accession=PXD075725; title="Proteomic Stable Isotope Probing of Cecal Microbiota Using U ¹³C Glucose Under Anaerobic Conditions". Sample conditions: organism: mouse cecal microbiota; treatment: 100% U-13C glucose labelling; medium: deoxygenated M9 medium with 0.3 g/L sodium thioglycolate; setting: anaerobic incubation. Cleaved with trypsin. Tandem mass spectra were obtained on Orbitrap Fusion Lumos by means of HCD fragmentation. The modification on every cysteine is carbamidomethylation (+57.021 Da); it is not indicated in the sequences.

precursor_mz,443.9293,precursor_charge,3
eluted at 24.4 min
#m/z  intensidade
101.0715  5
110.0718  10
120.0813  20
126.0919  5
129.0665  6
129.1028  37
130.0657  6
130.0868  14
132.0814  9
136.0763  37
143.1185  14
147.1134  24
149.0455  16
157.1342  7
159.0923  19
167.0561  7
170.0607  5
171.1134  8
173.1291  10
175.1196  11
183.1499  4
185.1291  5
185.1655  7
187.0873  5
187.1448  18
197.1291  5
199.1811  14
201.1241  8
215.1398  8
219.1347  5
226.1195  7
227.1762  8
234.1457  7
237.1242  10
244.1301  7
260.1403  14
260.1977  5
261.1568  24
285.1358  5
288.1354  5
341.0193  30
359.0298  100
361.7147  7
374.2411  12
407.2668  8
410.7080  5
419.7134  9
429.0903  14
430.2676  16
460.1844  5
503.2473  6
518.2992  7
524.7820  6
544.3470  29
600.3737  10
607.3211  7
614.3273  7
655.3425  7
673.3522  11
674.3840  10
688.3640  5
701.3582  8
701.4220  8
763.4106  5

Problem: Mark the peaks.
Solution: 129.1028 y1-18, 130.0868 y1-17, 143.1185 a2, 147.1134 y1, 171.1134 b2, 244.1301 y2-17, 261.1568 y2, 374.2411 y3, 544.3470 y5, 655.3425 b7-18, 673.3522 b7

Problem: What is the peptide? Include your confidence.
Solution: GIKDASTIVAINK 99%

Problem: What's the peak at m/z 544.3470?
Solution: The m/z 544.3470 peak is y5, meaning the last 5 residues (VAINK), charge 1+.

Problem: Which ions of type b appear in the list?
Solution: b2 and b7.

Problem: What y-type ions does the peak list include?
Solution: y1, y2, y3 and y5.